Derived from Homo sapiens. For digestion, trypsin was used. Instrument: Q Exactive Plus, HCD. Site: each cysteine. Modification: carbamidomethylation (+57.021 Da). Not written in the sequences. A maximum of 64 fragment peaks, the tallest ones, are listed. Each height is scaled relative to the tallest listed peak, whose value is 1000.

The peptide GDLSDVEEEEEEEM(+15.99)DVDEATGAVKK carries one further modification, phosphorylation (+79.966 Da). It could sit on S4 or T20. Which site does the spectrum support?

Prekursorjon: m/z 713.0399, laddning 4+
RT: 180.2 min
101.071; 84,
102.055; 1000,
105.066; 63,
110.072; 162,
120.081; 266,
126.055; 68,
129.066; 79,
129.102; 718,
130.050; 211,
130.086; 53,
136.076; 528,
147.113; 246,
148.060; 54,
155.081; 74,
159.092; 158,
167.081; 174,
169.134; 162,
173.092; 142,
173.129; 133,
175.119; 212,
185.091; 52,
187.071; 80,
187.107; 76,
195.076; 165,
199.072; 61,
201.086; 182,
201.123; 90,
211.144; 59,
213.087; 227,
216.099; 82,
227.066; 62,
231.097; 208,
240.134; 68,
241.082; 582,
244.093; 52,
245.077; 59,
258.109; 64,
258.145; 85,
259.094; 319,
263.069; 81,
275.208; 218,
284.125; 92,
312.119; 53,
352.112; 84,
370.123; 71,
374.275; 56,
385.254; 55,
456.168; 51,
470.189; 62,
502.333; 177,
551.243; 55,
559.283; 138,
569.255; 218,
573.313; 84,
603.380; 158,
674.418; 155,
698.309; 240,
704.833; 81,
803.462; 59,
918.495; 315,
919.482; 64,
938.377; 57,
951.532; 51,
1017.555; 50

site: S4 | peptide: GDLS(+79.97)DVEEEEEEEM(+15.99)DVDEATGAVKK. Looking at y6 at 603.380, y7 at 674.418 and y9 at 918.495, the match is with S4, not with T20.

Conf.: 99%
Peak identities: 102.055 [Imm-E], 129.102 [y1-H2O], 130.086 [y1-NH3], 147.113 [y1], 258.145 [a3], 275.208 [y2], 374.275 [y3], 470.189 [b5-H3PO4], 502.333 [y5], 569.255 [b6-H3PO4], 603.380 [y6], 674.418 [y7], 704.833 [y13(2+)], 803.462 [y8], 918.495 [y9], 1017.555 [y10]